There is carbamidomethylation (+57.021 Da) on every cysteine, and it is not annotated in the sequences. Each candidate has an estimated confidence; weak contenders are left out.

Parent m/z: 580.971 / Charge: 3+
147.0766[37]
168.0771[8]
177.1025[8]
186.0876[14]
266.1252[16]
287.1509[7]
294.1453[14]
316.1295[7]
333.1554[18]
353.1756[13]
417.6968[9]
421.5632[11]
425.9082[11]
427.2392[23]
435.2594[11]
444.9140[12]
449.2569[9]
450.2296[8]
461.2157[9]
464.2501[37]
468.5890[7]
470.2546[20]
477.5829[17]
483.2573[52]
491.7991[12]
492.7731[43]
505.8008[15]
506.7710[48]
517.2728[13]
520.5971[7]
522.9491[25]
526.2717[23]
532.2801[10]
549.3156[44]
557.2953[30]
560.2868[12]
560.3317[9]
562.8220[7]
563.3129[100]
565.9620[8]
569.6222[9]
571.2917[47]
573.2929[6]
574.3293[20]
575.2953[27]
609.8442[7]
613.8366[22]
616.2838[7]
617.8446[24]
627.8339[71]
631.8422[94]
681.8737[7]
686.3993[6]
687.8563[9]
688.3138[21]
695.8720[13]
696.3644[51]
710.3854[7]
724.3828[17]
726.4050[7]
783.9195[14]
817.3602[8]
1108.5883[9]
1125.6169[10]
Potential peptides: {"DRRYNPPIIHQGFQ": "99%"}
Molecular formula: C78H117N25O21; Monoisotopic mass: 1739.8856 Da; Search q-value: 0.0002; Protein match: C-C motif chemokine 6 (Ccl6, P27784); Position in protein: 31-44; Precursor neutral mass: 1739.891 Da
Labelled peaks: 147.0766 [y1], 287.1509 [b4-H2O++], 294.1453 [y2], 333.1554 [y3-H2O], 353.1756 [b5++], 450.2296 [b7++], 461.2157 [y4-H2O], 470.2546 [y8++], 506.7710 [b8++], 563.3129 [b9++], 573.2929 [b4-H2O], 575.2953 [precursor-NH3+++], 616.2838 [y5], 631.8422 [b10++], 686.3993 [internal PPIIHQ], 688.3138 [b5-NH3], 695.8720 [b11++], 724.3828 [b12++], 1108.5883 [b9-NH3], 1125.6169 [b9]

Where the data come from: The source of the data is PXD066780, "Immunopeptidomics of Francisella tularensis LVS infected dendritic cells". These peptides were analyzed without prior protease digestion. What were the spectra measured on? Q Exactive.